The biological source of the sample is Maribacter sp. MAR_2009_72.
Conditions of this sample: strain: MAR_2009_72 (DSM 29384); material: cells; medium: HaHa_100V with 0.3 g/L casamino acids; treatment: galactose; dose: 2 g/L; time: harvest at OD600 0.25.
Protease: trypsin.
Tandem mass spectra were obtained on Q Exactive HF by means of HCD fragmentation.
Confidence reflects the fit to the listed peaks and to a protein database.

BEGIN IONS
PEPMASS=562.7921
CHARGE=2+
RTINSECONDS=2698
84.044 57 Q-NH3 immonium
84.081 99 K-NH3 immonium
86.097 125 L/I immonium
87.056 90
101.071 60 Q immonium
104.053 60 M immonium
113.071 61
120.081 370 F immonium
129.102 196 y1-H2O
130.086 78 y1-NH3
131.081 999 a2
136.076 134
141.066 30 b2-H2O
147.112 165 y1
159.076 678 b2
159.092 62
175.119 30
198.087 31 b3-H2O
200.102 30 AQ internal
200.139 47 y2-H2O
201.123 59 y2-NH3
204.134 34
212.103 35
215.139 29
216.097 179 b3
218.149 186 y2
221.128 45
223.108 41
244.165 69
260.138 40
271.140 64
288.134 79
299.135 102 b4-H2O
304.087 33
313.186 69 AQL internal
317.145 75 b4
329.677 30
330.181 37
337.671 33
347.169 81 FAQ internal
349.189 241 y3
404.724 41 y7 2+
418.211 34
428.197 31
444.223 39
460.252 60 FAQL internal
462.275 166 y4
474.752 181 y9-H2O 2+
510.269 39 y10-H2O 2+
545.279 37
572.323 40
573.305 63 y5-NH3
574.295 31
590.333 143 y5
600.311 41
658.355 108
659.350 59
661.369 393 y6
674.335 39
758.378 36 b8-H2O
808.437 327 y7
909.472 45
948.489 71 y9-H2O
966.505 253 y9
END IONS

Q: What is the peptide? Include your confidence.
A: SAGTFAQLMAK [firm]

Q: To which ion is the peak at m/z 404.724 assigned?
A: The m/z 404.724 peak is y7 2+, meaning the last 7 residues (FAQLMAK), charge 2+.